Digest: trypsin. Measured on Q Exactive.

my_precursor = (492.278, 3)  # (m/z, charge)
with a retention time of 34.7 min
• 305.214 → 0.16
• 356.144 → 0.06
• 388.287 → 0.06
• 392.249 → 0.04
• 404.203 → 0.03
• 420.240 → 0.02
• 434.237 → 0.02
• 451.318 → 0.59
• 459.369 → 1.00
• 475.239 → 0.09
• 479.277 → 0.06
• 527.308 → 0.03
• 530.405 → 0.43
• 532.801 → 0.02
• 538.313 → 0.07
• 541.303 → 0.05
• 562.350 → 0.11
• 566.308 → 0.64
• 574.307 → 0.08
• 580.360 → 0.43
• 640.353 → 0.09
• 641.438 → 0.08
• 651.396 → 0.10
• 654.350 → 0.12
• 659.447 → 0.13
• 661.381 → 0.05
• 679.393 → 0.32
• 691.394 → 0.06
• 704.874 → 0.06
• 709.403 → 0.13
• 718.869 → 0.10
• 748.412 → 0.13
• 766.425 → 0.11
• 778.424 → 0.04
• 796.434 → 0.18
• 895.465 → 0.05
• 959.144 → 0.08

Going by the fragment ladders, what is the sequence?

The precursor is at m/z 492.278, its charge is 3+, and its neutral mass is 1473.812 Da.

y ions read from the C-terminal end; the starting point is water plus a proton (19.018):
y1 451.318: +432.300 = K(+304.21)
y2 580.360: +129.042 = E
y3 709.403: +129.043 = E
y4 796.434: +87.031 = S
Delta (MH+ - last y): 678.39 = an open gap

b series, read from the N-terminus, starting from a proton (1.007):
b1 392.249: +391.242 = S with the terminal +304.21
b2 479.277: +87.028 = S
b3 566.308: +87.031 = S
b4 679.393: +113.085 = L/I
b5 766.425: +87.032 = S
b6 895.465: +129.040 = E
Taking water and the last b ion from MH+ leaves 561.34 = perhaps E + K(+304.21) (order unknown)

Record: peptide (tmtpro)-SSSISEEK(tmtpro), matched; mass 1473.817 Da, calculated. Note that the steps do not separate L from I.

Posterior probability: 99%
Peak assignments: y1 451.318; y2 580.360; y3 709.403; y4 796.434; b1 392.249; b2 479.277; b3 566.308; b4 679.393; b5 766.425; b6 895.465; y2-H2O 562.350; y3-H2O 691.394; y4-H2O 778.424; b4-H2O 661.381; b5-H2O 748.412; a3 538.313; a4 651.396; whole tag 305.214